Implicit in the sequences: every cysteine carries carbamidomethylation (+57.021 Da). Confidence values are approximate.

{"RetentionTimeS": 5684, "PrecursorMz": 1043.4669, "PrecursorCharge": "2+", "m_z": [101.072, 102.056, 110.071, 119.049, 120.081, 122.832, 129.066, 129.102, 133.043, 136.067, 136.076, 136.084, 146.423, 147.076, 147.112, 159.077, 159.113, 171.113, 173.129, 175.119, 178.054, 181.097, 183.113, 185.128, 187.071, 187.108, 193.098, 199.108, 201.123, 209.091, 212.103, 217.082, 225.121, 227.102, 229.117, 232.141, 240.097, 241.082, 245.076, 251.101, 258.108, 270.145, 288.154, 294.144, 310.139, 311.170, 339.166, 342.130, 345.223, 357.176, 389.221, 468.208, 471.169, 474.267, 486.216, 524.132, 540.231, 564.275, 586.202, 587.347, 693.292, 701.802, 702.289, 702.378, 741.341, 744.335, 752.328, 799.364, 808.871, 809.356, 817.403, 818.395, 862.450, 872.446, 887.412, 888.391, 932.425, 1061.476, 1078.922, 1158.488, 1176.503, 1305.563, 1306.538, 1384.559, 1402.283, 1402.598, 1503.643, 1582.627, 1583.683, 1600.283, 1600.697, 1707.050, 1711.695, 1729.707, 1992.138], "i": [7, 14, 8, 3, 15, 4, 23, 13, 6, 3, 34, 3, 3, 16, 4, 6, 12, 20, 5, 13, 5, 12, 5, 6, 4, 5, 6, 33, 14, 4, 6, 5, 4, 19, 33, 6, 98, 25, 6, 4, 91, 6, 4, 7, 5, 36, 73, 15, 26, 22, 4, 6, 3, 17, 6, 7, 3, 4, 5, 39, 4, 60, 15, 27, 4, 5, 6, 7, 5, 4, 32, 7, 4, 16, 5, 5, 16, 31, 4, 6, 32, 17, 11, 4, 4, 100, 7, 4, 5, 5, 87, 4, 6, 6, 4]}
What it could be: {"EQVEPTPEDEDDDIELRG": "99%"}
Modified residues: none
Molecular formula: C85H132N22O39
Monoisotopic mass: 2084.9022 Da
Backbone bonds with an ion: 15 of 17
Observed mass: 2084.919 Da
Stretches of unproven order: E1-Q2, R17-G18
Marked peaks: y2 at 232.141, y3 at 345.223, y4 at 474.267, y5 at 587.347, y6 at 702.378, y7 at 817.403, y8 at 932.425, y9 at 1061.476, y10 at 1176.503, y11 at 1305.563, y12 at 1402.598, y12^2 at 701.802, y13 at 1503.643, y13^2 at 752.328, y14 at 1600.697, b2 at 258.108, b3 at 357.176, b4 at 486.216, b12 at 1384.559, y10-H2O at 1158.488, y12-NH3^2 at 693.292, y14-NH3 at 1583.683, b2-H2O at 240.097, b2-NH3 at 241.082, b3-H2O at 339.166, b4-H2O at 468.208, a1 at 102.056, int. PT-CO at 171.113, int. PT-H2O at 181.097, int. PT at 199.108, int. VE-CO at 201.123, int. EP-H2O at 209.091, int. ED-CO at 217.082, int. EP at 227.102, int. VE at 229.117, int. ED at 245.076, int. PED at 342.130, int. PEDE at 471.169, int. PTPED at 540.231, int. PEDED at 586.202, immonium Q at 101.072

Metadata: Derived from Homo sapiens. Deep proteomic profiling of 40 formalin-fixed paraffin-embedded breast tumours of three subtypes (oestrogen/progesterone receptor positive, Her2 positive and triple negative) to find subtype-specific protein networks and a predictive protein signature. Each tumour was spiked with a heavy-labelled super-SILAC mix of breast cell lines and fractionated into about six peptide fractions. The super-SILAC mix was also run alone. Sample conditions: material: breast tumour tissue (FFPE) spiked with super-SILAC mix. For these spectra the fragmentation method was HCD.